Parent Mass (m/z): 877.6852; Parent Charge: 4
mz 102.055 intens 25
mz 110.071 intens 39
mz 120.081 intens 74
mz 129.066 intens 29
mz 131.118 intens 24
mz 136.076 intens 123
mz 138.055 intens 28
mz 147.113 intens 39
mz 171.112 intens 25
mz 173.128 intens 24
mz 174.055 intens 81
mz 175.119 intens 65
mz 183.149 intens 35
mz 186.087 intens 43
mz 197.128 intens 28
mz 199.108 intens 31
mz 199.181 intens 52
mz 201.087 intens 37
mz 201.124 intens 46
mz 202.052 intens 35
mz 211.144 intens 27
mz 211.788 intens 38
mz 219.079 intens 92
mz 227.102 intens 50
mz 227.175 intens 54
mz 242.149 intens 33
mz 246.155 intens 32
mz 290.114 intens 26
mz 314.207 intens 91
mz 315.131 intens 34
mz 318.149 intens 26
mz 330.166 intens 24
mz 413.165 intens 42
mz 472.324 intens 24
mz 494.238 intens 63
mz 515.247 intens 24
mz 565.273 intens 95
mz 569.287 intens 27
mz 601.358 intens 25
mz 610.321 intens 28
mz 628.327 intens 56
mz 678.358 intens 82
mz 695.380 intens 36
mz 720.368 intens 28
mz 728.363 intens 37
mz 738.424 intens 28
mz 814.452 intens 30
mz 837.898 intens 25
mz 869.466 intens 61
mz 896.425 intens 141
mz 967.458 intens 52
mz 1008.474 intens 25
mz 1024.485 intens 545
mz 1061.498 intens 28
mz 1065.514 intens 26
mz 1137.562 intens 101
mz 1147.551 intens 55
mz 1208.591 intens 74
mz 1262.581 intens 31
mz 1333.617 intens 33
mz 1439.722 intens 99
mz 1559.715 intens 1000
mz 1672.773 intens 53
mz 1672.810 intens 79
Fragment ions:
y1	175.119
y2	246.155
y4	472.324
y6	738.424
y7	869.466
y9	1147.551
y10	1262.581
y11	1333.617
y13	1559.715
y14	1672.810
b5	494.238
b6	565.273
b7	678.358
b8	896.425
b9	967.458
b10	1024.485
b11	1137.562
b11^2+	569.287
int(AG)	129.066
int(GL)	171.112
int(SI-CO)	173.128
int(IP-CO)	183.149
int(AGG)	186.087
int(PE-CO)	199.108
int(IL-CO)	199.181
int(AE)	201.087
int(SI)	201.124
int(IP)	211.144
int(PE)	227.102
int(IL)	227.175
int(AGL)	242.149
int(W(diox)A)	290.114
int(SIL)	314.207
int(GGAE)	315.131
int(ESI)	330.166
int(PEAD)	413.165
imm(E)	102.055
imm(H)	110.071
imm(Y)	136.076
Sequence: HAGDIALW(diox)AGLAGGAESILIPEADYDMHEIIAR
ID confidence: probable, 90%
Modified residues: dioxidation on W8
Calculated monoisotopic mass: 3506.7140 Da
Precursor mass error: -0.7 ppm
Matched intensity: 76%
Bond coverage: 17 of 32
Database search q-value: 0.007
Source protein: ATP-dependent 6-phosphofructokinase (pfkA, O34529)
Protein positions: 172-204
Taxon: Bacillus subtilis
Precursor neutral mass: 3506.712 Da
Order not fixed by the main ion series: H1-I5, A12-L19, P21-E22, Y25-D26, H28-E29

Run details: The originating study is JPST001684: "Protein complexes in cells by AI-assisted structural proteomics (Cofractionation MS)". Taxon: Bacillus subtilis subsp. subtilis str. 168. Sample conditions: strain: 168. Proteolysis: trypsin. These spectra were measured on Q Exactive.